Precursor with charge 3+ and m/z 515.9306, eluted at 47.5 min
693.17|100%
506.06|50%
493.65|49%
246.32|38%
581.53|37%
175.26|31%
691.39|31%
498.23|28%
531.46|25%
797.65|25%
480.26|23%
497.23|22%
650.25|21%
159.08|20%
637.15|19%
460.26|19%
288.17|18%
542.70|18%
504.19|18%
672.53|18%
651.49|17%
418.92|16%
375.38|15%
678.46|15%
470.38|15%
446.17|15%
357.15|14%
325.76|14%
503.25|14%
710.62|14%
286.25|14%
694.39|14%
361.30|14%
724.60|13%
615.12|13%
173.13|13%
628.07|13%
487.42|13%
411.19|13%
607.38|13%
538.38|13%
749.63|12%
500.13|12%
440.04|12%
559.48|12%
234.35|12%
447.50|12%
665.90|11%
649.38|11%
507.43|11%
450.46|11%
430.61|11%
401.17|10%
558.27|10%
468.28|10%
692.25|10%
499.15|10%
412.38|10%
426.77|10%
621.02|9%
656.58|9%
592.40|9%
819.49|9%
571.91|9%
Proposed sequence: C(cam)LH(cam)PLASETFVSK
How sure: 55%
Lower-ranked matches: (cam)-C(cam)LHPLASETFVSK 15%
The peaks do not settle the modification site.
Precursor neutral mass: 1544.770 Da
Identified fragments, assuming the first: y2 = 234.35, y4 = 480.26, y5 = 581.53, y6 = 710.62, y7 = 797.65, y11++ = 637.15, y12++ = 693.17, b3 = 468.28, b5 = 678.46, b6 = 749.63, b6++ = 375.38, b7++ = 418.92, b10++ = 607.38, b12-H2O++ = 691.39, a2 = 246.32

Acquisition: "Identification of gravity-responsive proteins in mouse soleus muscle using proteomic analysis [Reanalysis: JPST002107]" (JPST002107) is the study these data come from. Biological source: Mus musculus. Conditions of this sample: strain: C57BL/6J; material: soleus muscle; treatment: spaceflight. Digestion protease: trypsin. The mass spectrometer was LTQ Orbitrap Elite. Fragment m/z values are accurate only to about 0.5.